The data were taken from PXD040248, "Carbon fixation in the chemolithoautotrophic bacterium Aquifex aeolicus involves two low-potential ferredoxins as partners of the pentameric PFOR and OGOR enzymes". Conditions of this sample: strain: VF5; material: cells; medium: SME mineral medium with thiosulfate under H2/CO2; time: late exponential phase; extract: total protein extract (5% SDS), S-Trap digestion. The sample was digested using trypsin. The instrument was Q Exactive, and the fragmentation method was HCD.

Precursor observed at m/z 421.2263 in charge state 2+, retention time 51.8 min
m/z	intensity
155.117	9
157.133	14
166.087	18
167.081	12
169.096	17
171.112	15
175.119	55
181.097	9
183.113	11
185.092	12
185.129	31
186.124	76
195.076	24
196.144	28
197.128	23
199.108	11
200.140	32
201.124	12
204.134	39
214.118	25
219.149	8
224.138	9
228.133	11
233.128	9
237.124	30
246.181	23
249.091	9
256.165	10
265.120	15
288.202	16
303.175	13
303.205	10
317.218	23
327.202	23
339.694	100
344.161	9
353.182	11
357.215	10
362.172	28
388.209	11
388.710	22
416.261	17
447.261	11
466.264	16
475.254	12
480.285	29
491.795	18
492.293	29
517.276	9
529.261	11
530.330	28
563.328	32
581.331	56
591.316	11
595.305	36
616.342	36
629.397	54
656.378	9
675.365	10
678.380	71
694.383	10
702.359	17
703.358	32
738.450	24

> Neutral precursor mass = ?
From (m/z − 1.00728) × 2 we get 840.438 Da.

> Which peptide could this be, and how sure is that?
YPTYLGK 99%

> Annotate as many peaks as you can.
{"y2-H2O": 186.124, "y2": 204.134, "a2": 233.128, "y3": 317.218, "y6^2": 339.694, "b3-H2O": 344.161, "b3": 362.172, "internal PTYL": 475.254, "y4": 480.285, "y5-H2O": 563.328, "y5": 581.331, "y6": 678.380}

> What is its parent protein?
PLD phosphodiesterase domain-containing protein (aq_1852, O67704), residues 282 to 288.

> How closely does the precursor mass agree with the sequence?
Referenced to the computed m/z of 421.2264, the error is -0.1 ppm.

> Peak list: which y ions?
y2, y3, y4, y5 and y6.